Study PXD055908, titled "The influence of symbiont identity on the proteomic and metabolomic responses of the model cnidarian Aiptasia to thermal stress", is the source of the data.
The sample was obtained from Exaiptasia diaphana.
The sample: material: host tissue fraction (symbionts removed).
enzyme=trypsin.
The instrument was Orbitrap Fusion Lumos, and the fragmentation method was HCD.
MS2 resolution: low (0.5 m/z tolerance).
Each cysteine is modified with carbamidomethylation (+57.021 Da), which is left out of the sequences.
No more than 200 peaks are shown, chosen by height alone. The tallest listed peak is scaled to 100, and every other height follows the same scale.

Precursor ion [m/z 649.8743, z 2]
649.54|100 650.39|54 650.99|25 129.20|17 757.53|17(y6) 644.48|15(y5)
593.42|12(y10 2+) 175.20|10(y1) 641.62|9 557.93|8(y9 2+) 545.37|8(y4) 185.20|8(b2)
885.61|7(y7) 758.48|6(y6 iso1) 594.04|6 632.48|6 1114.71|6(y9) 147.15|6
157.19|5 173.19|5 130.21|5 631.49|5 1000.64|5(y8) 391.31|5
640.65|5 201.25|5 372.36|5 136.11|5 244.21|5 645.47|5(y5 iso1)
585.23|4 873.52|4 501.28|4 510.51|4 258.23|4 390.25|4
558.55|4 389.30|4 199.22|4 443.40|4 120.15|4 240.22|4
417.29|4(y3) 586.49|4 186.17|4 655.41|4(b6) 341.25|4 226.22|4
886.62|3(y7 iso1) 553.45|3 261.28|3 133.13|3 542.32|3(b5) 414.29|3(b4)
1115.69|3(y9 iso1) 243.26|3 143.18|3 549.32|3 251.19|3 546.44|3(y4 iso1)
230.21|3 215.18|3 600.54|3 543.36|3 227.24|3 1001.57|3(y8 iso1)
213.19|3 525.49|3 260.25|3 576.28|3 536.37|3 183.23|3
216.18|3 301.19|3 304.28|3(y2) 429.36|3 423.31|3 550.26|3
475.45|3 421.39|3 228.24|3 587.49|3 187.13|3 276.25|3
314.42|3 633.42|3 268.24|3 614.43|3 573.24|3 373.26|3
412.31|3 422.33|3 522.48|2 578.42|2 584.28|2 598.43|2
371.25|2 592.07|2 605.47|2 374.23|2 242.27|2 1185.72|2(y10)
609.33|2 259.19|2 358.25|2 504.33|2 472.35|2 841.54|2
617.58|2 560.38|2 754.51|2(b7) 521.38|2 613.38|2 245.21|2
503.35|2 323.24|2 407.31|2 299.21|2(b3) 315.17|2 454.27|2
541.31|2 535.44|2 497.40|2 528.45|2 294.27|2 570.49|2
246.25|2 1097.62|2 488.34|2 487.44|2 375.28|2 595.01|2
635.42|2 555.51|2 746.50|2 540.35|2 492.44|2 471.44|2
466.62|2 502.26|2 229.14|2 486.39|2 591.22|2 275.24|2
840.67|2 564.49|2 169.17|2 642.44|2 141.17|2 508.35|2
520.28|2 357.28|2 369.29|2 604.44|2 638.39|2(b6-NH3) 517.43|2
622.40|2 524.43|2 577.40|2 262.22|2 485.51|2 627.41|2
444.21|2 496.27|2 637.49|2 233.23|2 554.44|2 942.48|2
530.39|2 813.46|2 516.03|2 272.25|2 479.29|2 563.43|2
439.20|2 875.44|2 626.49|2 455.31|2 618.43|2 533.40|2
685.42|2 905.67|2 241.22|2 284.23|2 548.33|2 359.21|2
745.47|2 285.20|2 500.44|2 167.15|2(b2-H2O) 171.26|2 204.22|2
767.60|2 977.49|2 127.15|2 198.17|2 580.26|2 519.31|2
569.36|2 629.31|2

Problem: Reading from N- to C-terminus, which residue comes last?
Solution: Arginine, symbol R.

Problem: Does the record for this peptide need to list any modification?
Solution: Nope.

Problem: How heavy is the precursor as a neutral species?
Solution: 1297.734 Da, found by subtracting 1.00728 from the m/z and multiplying the difference by 2.

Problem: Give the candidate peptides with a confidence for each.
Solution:
#1 IANDKLVQIER (99%)

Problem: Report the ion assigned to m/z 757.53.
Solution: mz=757.53; ion=y6; description=the last 6 residues (LVQIER), charge 1+